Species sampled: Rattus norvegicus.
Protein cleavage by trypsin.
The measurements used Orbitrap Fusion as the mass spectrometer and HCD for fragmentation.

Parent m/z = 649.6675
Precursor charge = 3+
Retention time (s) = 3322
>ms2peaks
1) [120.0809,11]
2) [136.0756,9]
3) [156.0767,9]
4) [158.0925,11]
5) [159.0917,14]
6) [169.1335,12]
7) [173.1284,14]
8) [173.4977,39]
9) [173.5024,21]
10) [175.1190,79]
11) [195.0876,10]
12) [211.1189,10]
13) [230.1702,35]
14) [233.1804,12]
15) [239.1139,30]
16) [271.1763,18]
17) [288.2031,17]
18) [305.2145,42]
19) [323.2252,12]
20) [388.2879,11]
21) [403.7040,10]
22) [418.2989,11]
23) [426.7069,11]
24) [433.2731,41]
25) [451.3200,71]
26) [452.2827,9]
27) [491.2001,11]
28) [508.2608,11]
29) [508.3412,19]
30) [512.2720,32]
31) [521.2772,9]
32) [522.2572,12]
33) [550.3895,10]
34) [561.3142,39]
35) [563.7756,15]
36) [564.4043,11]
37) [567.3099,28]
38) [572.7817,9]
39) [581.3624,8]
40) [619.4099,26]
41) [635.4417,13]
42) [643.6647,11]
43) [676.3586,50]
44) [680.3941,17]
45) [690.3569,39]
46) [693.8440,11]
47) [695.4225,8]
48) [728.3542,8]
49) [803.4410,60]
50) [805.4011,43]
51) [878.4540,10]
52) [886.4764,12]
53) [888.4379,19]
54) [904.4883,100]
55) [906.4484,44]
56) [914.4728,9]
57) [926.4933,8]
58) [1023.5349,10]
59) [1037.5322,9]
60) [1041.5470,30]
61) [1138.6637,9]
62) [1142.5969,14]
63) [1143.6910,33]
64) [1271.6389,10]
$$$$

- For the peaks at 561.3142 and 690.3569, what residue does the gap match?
  Here the gap is 129.0427, a match for glutamate (E) with its residue mass of 129.0426.

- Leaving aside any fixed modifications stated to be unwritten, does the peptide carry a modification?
  Yes, the peptide carries a TMTpro tag on the N-terminus.

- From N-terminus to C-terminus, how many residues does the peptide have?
  13 residues long.

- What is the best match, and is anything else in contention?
  [TMTpro]-QQDETHTLESWLR [0.99]

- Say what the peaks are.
  175.1190 -> y1+, 288.2031 -> y2+, 561.3142 -> y4+, 690.3569 -> y5+, 803.4410 -> y6+, 904.4883 -> y7+, 1041.5470 -> y8+, 521.2772 -> y8++, 1142.5969 -> y9+, 1271.6389 -> y10+, 433.2731 -> b1+, 676.3586 -> b3+, 805.4011 -> b4+, 906.4484 -> b5+, 522.2572 -> b6++, 572.7817 -> b7++, 693.8440 -> b9++, 158.0925 -> y1-NH3+, 271.1763 -> y2-NH3+, 886.4764 -> y7-H2O+, 1023.5349 -> y8-H2O+, 512.2720 -> y8-H2O++, 888.4379 -> b5-H2O+, 563.7756 -> b7-H2O++, 728.3542 -> b10-H2O++, 878.4540 -> a5+, 643.6647 -> precursor-H2O+++, 211.1189 -> internal TH-CO, 239.1139 -> internal TH, 159.0917 -> imm W, 305.2145 -> intact tag

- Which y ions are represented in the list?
  y1, y2, y4, y5, y6, y7, y8, y9 and y10.